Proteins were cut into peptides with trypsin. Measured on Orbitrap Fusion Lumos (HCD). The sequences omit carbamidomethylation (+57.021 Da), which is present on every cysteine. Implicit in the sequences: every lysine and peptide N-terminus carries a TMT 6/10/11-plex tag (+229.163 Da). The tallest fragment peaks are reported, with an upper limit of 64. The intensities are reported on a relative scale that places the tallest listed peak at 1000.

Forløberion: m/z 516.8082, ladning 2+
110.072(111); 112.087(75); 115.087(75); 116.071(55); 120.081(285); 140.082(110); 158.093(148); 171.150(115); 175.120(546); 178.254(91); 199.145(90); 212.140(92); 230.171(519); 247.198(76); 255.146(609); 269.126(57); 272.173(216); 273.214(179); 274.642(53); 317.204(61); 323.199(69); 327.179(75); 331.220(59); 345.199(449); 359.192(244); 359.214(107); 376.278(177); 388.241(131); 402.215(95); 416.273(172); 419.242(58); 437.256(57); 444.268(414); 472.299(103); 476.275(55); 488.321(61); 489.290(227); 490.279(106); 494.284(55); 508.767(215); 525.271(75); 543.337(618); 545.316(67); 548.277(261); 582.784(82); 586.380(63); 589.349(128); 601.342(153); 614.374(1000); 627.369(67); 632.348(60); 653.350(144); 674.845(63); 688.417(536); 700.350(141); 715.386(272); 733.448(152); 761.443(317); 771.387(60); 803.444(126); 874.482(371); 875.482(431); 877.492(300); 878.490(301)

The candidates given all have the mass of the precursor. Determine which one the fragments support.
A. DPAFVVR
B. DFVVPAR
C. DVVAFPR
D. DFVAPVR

C - DVVAFPR.

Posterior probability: 99%
Assigned peaks: y1 (175.120) | y2 (272.173) | y3 (419.242) | y4 (490.279) | y5 (589.349) | y6 (688.417) | b1 (345.199) | b2 (444.268) | b3 (543.337) | b4 (614.374) | b5 (761.443) | y1-NH3 (158.093) | y2-NH3 (255.146) | y3-NH3 (402.215) | a1 (317.204) | a2 (416.273) | a4 (586.380) | a5 (733.448) | int VV-CO (171.150) | int VV (199.145) | immonium R-NH3 (112.087) | immonium F (120.081) | tag ion (230.171)